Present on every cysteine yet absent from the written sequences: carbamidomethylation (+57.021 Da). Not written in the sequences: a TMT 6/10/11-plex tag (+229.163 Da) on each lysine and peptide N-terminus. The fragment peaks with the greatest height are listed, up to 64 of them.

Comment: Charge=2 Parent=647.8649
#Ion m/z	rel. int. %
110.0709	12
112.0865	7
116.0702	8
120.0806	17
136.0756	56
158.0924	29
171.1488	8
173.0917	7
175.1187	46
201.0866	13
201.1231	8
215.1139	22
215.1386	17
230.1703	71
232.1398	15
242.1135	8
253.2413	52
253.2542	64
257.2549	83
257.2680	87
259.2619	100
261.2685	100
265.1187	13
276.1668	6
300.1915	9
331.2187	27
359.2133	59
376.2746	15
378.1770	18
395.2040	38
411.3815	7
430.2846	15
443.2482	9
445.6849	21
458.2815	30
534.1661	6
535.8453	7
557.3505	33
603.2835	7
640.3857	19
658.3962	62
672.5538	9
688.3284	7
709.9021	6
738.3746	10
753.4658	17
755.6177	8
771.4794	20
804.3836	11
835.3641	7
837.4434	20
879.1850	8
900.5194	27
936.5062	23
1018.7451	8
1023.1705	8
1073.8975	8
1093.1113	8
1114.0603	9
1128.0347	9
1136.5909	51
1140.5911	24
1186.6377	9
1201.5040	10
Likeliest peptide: EVVTLEYGR (99%)
Mods: only the fixed ones
Calculated mass: 1293.7132 Da
Error: +1.6 ppm
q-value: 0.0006
Neutral mass: 1293.715 Da
Order taken from the database: none
Ion assignments:
- immonium R-NH3, 112.0865
- immonium Y, 136.0756
- y_1-NH3, 158.0924
- y_1, 175.1187
- y_2-NH3, 215.1139
- cleaved tag, 230.1703
- y_2, 232.1398
- internal VVT, 300.1915
- a_1, 331.2187
- b_1, 359.2133
- y_3-NH3, 378.1770
- y_3, 395.2040
- a_2, 430.2846
- internal VTLE, 443.2482
- b_2, 458.2815
- b_3, 557.3505
- b_4-H2O, 640.3857
- b_4, 658.3962
- y_6, 738.3746
- b_5-H2O, 753.4658
- b_5, 771.4794
- y_7, 837.4434
- b_6, 900.5194
- y_8, 936.5062

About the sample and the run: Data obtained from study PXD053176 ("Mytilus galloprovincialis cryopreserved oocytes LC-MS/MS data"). Derived from Mytilus galloprovincialis. Proteolysis was carried out with trypsin. Mass spectrometer used: LTQ Orbitrap Elite.